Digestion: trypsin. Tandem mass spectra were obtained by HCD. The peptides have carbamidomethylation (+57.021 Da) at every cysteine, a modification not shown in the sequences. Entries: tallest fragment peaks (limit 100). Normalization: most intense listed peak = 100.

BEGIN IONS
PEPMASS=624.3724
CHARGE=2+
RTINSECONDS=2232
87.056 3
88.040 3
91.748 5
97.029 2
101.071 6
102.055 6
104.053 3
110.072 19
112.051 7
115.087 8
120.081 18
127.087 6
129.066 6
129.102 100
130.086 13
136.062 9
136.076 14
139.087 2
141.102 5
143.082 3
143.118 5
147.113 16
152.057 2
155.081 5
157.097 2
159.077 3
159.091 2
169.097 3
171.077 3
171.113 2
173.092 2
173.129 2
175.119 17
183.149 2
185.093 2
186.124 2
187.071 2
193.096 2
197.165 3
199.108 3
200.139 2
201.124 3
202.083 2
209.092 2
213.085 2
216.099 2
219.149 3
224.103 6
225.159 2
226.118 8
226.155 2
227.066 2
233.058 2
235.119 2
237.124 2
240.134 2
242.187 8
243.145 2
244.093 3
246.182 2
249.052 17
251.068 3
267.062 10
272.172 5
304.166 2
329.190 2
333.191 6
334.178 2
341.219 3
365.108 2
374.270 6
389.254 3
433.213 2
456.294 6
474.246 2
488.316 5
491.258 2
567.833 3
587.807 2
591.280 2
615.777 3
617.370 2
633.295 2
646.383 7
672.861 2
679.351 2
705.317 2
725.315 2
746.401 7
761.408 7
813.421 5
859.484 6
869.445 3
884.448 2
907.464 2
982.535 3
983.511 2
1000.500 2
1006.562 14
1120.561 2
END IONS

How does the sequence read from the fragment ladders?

The neutral mass of the precursor (m/z 624.3724, 2+) is 1246.730 Da.

y ladder, read from the C-terminal end, beginning with water plus a proton (19.018):
y1 147.113: +128.095 = K
y2 246.182: +99.069 = V
y3 374.270: +128.088 = K
y4 488.316: +114.046 = N
y5 617.370: +129.054 = E
y6 746.401: +129.031 = E
y7 859.484: +113.083 = L/I
y8 1006.562: +147.078 = F
Final y -> MH+: 241.18 = possibly K + L/I

From a start of one proton (1.007), the b ions read from the N-terminal end:
b2 242.187: +241.180 = possibly K + L/I
b3 389.254: +147.067 = F

Putting the steps together: <241.180>FLEENKVK. This is not a full sequence. Read L as L or I.

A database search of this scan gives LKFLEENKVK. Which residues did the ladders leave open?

The gap of 241.180 is LK, calculated 241.179.
Calculated mass 1246.729 Da; observed 1246.730 Da.

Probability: 0.99
Labelled peaks: 87.056 -> N immonium; 102.055 -> E immonium; 120.081 -> F immonium; 129.102 -> y1-H2O; 130.086 -> y1-NH3; 147.113 -> y1; 225.159 -> b2-NH3; 242.187 -> b2; 246.182 -> y2; 374.270 -> y3; 389.254 -> b3; 488.316 -> y4; 567.833 -> y9²⁺; 617.370 -> y5; 746.401 -> y6; 859.484 -> y7; 1006.562 -> y8